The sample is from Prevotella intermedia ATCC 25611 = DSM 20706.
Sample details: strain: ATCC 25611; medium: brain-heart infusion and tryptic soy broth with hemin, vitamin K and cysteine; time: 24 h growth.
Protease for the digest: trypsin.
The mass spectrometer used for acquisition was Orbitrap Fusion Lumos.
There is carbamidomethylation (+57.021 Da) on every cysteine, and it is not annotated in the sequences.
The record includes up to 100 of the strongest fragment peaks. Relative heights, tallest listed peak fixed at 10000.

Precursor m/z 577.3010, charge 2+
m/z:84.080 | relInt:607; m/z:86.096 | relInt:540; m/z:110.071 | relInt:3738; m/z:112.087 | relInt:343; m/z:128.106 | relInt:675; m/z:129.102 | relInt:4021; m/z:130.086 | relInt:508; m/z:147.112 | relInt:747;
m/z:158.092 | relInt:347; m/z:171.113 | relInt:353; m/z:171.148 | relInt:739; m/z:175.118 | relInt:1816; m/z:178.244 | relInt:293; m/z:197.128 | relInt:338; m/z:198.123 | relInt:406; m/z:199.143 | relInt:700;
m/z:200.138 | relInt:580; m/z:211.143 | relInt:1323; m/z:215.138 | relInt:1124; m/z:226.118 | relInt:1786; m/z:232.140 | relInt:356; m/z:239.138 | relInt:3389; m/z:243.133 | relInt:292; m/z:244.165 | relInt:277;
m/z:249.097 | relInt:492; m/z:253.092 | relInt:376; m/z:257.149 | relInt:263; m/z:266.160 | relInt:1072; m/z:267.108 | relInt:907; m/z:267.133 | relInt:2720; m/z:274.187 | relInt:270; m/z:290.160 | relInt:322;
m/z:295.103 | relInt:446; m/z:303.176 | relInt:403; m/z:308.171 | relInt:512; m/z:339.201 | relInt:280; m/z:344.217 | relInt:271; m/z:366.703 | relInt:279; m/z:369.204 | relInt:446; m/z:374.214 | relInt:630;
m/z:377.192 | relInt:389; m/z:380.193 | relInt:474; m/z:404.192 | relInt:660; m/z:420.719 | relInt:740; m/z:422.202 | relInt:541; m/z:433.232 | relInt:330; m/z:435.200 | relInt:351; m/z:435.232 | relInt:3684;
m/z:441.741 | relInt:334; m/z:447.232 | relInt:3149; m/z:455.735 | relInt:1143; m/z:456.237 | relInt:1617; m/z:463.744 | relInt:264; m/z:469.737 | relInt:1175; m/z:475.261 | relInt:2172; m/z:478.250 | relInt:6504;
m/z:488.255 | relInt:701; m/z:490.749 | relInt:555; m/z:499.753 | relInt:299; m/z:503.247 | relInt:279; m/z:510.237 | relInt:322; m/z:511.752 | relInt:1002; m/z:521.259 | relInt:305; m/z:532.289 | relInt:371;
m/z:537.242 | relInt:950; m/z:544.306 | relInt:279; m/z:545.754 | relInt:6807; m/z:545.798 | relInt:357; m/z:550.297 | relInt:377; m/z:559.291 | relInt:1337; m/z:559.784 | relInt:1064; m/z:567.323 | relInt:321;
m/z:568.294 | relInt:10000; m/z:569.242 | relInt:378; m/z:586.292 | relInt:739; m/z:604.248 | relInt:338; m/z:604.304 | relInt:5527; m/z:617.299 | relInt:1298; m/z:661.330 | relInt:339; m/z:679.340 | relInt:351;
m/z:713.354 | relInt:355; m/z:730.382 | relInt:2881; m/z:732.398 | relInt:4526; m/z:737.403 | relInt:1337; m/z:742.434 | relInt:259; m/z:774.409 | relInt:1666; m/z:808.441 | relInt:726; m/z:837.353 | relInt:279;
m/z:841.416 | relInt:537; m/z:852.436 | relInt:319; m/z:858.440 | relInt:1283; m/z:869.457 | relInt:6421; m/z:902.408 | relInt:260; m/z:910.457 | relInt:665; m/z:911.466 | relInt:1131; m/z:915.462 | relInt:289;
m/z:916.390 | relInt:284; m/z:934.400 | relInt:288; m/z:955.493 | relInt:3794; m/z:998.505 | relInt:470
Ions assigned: 175.12 y1 +R, 232.14 y2 +G, 303.18 y3 +A, 374.21 y4 +A, 475.26 y5 +T, 604.30 y6 +E, 732.40 y7 +K, 366.70 y7++, 869.46 y8 +H, 435.23 y8++, 998.51 y9 +E, 499.75 y9++, 422.20 b3 +(ac)-LEH, 550.30 b4 +K, 679.34 b5 +E, 158.09 y1-NH3, 586.29 y6-H2O, 852.44 y8-NH3, 490.75 y9-H2O++, 267.13 b2-H2O, 404.19 b3-H2O, 532.29 b4-H2O, 661.33 b5-H2O, 128.11 a1, 257.15 a2, 568.29 p-H2O++, 249.10 int. EH-H2O, 266.16 int. HK, 267.11 int. EH, 84.08 imm K-NH3, 86.10 imm L/I, 110.07 imm H, 112.09 imm R-NH3
Top candidate: (ac)-LEHKETAAGR
Certainty: 75%
Neutral mass: 1152.587 Da